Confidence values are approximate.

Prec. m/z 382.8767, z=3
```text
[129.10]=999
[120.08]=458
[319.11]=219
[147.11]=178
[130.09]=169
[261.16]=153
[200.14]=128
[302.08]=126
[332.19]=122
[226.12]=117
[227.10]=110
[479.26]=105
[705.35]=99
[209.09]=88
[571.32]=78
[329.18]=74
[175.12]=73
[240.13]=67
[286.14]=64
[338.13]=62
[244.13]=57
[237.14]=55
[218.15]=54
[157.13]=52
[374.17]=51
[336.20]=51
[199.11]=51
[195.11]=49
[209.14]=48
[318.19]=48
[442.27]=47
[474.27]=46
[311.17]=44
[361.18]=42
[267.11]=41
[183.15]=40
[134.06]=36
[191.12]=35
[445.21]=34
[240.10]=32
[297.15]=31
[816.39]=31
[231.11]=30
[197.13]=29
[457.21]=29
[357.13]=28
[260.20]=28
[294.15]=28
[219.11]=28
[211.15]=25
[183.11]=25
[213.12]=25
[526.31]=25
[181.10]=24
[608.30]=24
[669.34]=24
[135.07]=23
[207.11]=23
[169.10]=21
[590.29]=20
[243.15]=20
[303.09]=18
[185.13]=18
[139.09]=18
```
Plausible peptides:
* LAKEPEFANK 99%
Modifications: none | Chemical formula: C52H83N13O16 | Cleavages seen: 7 of 9 | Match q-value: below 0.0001 | Organism: Proteus mirabilis | Neutral mass: 1145.608 Da
Fragment annotation:
- F immonium, 120.08
- y1-18, 129.10
- y1-17, 130.09
- y1, 147.11
- a2, 157.13
- b2, 185.13
- b4-17^2+, 213.12
- y4^2+, 240.13
- y2-18, 243.15
- y2-17, 244.13
- y2, 261.16
- internal AKE-18, 311.17
- internal AKE, 329.18
- y3, 332.19
- internal PEF, 374.17
- b4, 442.27
- internal PEFA, 445.21
- y4, 479.26
- y5-18, 590.29
- y5, 608.30
- y6, 705.35
- y7-18, 816.39

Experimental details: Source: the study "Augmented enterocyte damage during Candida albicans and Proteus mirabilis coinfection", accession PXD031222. Species listed for the study: Candida albicans and Proteus mirabilis HI4320. Conditions of this sample: strain: HI4320; medium: KBM cell culture medium; treatment: none (unconditioned medium); time: 5 h. Enzyme: trypsin. Recorded on Q Exactive HF.